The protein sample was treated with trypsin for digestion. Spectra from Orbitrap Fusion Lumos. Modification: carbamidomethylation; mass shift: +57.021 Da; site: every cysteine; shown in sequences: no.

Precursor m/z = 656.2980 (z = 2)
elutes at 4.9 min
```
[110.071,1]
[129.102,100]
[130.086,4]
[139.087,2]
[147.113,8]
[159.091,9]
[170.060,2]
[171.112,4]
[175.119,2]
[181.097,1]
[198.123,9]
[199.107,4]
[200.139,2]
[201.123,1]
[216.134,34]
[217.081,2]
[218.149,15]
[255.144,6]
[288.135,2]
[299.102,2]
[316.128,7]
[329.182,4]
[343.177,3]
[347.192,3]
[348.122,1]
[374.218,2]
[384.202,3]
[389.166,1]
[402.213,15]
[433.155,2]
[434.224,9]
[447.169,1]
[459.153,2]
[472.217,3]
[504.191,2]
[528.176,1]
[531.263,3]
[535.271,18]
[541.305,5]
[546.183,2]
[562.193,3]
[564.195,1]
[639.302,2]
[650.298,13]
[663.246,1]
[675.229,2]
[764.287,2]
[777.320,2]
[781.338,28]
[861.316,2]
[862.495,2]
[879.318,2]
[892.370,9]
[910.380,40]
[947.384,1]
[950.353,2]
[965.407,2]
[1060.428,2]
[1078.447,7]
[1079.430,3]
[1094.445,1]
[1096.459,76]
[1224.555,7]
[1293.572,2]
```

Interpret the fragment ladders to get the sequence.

The precursor ion at m/z 656.2980 carries charge 2+, so its neutral mass is 1310.581 Da.

y series read C-terminus first; origin at water plus a proton (19.018):
y1 147.113: +128.095 = K
y2 218.149: +71.036 = A
y3 347.192: +129.043 = E
y4 434.224: +87.032 = S
y5 535.271: +101.047 = T
y6 650.298: +115.027 = D
y7 781.338: +131.040 = M
y8 910.380: +129.042 = E
y9 1096.459: +186.079 = W
y10 1224.555: +128.096 = K
Gap between the last y ion and the whole peptide (MH+): 87.03 = S

Stepping through the b ions from the N-terminus, beginning from a proton (1.007):
b2 216.134: +215.127 = a gap consistent with K + S
b3 402.213: +186.079 = W
b(n) 777.320: +375.107 = a gap of unknown composition
b(n) 965.407: +188.087 = a gap consistent with S + T
b(n) 1094.445: +129.038 = E
Whole peptide (MH+, less water) minus the last b ion: 199.13 = a gap consistent with A + K

Sequence matched: SKWEMDTSEAK (theoretical mass 1310.581 Da).

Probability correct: 99%
Peak identities: y1 (147.113) | y2 (218.149) | y3 (347.192) | y4 (434.224) | y5 (535.271) | y6 (650.298) | y7 (781.338) | y8 (910.380) | y9 (1096.459) | y10 (1224.555) | b2 (216.134) | b3 (402.213) | b6 (777.320) | b6²⁺ (389.166) | b8 (965.407) | b9 (1094.445) | y1-H2O (129.102) | y1-NH3 (130.086) | y2-H2O (200.139) | y2-NH3 (201.123) | y3-H2O (329.182) | y8-H2O (892.370) | y9-H2O (1078.447) | y9-NH3 (1079.430) | b2-H2O (198.123) | b2-NH3 (199.107) | b3-H2O (384.202) | b8-H2O (947.384) | a3 (374.218) | int(DT) (217.081) | int(WE-CO) (288.135) | int(WE) (316.128) | int(MDT) (348.122) | int(DTSE) (433.155) | int(WEM) (447.169) | int(WEMD) (562.193) | immonium W (159.091)